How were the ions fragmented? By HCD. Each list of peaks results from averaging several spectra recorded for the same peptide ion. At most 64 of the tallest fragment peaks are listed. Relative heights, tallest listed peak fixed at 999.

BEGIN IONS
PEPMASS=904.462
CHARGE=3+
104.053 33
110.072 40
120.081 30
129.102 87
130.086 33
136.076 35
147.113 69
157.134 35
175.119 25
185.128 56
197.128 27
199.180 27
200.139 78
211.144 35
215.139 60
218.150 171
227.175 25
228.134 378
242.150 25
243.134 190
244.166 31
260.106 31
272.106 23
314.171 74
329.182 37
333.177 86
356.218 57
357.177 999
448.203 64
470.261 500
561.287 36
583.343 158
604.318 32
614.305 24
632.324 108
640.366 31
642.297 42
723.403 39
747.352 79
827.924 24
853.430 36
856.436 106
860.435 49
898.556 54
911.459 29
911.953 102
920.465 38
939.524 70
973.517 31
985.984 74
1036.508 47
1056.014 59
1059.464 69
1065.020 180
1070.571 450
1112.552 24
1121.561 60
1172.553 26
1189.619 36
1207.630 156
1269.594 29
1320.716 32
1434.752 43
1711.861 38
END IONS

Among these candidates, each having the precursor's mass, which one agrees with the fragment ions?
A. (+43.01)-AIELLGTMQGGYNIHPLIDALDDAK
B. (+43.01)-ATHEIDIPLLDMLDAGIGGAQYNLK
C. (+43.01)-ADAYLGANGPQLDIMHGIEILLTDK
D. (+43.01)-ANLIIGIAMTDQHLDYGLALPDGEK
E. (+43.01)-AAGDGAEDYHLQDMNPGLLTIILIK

A.

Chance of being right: 99%
Fragment ions: immonium M = 104.053 | immonium H = 110.072 | y1-H2O = 129.102 | y1-NH3 = 130.086 | immonium Y = 136.076 | y1 = 147.113 | int. AL-CO = 157.134 | int. AL = 185.128 | int. LL-CO = 199.180 | a2 = 200.139 | int. PL = 211.144 | int. IE-CO = 215.139 | y2 = 218.150 | int. LL = 227.175 | b2 = 228.134 | int. IE = 243.134 | int. MQ = 260.106 | a3 = 329.182 | y3 = 333.177 | int. IEL = 356.218 | b3 = 357.177 | y4 = 448.203 | b4 = 470.261 | y5 = 561.287 | b5 = 583.343 | y11^2+ = 604.318 | y6 = 632.324 | b6 = 640.366 | b7-H2O = 723.403 | y7 = 747.352 | y15^2+ = 827.924 | y16^2+ = 856.436 | y8 = 860.435 | y17-H2O^2+ = 911.459 | y17-NH3^2+ = 911.953 | y17^2+ = 920.465 | y9 = 973.517 | y18^2+ = 985.984 | y19^2+ = 1036.508 | y20-H2O^2+ = 1056.014 | y20^2+ = 1065.020 | y10 = 1070.571 | y21-H2O^2+ = 1112.552 | y21^2+ = 1121.561 | y11-H2O = 1189.619 | y11 = 1207.630 | y12 = 1320.716 | y13 = 1434.752 | y16 = 1711.861